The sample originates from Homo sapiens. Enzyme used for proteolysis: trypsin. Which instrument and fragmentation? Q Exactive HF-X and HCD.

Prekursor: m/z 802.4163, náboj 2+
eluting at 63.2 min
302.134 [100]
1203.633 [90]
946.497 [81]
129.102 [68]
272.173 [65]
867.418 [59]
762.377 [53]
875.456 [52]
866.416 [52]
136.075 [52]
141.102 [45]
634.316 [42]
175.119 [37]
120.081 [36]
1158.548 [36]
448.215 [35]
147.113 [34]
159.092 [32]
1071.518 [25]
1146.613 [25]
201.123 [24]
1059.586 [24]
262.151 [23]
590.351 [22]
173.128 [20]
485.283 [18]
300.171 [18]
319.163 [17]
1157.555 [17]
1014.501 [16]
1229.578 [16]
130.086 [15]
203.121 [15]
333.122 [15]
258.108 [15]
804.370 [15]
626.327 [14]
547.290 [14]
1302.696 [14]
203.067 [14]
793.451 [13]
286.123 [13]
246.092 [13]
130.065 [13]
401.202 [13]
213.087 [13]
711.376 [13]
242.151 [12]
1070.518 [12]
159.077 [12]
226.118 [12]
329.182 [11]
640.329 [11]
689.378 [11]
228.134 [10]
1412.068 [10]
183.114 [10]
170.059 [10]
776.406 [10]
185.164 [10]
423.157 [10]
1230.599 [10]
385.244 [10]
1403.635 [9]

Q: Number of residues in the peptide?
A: A total of 16 residues.

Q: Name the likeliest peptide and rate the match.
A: SDVVGSLALQSVGESR
ID confidence: almost certain
Lower-ranked matches: none

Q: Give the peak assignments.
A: y1 = 175.119, y2 = 262.151, y4 = 448.215, y5 = 547.290, y6 = 634.316, y7 = 762.377, y8 = 875.456, y9 = 946.497, y10 = 1059.586, y11 = 1146.613, y12 = 1203.633, y13 = 1302.696, b2 = 203.067, b3 = 302.134, b4 = 401.202, b7-H2O = 640.329, b8-H2O = 711.376, int(LQS) = 329.182, int(SLAL) = 385.244

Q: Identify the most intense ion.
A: m/z 302.134 = b3; the first 3 residues (SDV), charge 1+.

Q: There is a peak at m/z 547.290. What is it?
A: The peak at m/z 547.290 belongs to y5, i.e. the last 5 residues (VGESR), charge 1+.